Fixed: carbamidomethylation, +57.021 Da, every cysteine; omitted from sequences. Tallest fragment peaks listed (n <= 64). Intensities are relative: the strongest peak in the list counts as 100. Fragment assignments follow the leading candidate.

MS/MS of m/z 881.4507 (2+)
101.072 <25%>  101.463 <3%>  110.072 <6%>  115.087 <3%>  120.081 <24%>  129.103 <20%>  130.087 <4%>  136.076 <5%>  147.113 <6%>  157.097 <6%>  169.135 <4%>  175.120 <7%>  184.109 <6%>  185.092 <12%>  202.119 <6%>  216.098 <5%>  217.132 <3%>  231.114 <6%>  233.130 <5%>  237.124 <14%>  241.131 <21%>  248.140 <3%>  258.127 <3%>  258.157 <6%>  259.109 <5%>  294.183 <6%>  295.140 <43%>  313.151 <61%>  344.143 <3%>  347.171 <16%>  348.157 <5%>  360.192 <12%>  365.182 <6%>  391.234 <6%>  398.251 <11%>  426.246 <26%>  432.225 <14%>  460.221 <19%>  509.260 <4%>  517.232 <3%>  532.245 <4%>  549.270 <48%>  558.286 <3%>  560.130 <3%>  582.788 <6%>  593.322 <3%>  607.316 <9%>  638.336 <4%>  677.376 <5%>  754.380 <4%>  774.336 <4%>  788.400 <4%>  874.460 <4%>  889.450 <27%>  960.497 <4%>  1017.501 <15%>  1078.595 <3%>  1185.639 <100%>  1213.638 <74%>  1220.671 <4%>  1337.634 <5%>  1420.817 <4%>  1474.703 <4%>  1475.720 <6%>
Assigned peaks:
* 237.124 = y2 +FA
* 365.182 = y3 +Q
* 549.270 = y5 +PS
* 258.157 = b2 +TR
* 426.246 = b4 +PA
* 677.376 = b7 +PPG
* 889.450 = b9 +PD
* 960.497 = b10 +A
* 1017.501 = b11 +G
* 509.260 = b11(2+)
* 1213.638 = b13 +PV
* 607.316 = b13(2+)
* 347.171 = y3-H2O
* 348.157 = y3-NH3
* 532.245 = y5-NH3
* 241.131 = b2-NH3
* 754.380 = b16-H2O(2+)
* 398.251 = a4
* 1185.639 = a13
* 294.183 = internal-PVP
* 295.140 = internal-PSQ-H2O
* 313.151 = internal-PSQ
* 460.221 = internal-PSQF
* 101.072 = immonium Q
* 120.081 = immonium F
Top hit: TRPAPPGPDAGPVPSQFA
Conf.: 99%
Chemical formula: C79H120N22O24 | Calculated monoisotopic mass: 1760.8846 Da | Bonds covered: 9 of 17 | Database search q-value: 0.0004 | Protein match: Pal1-domain-containing protein (NCU00687, Q7SHW7) | Position in protein: 487-504 | Measured neutral mass: 1760.887 Da | Order taken from the database: T1-R2, P3-A4, P5-G7, P8-D9, P12-V13, P14-S15, F17-A18

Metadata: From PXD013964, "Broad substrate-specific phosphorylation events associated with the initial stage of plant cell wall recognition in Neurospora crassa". Species sampled: Neurospora crassa. Conditions of this sample: strain: FGSC 2489; genotype: wild type; medium: Vogel's salts, pre-grown on 2% sucrose; treatment: cellobiose; dose: 0.5%; time: 2 minute. The sample was digested using trypsin. What were the spectra measured on? Q Exactive.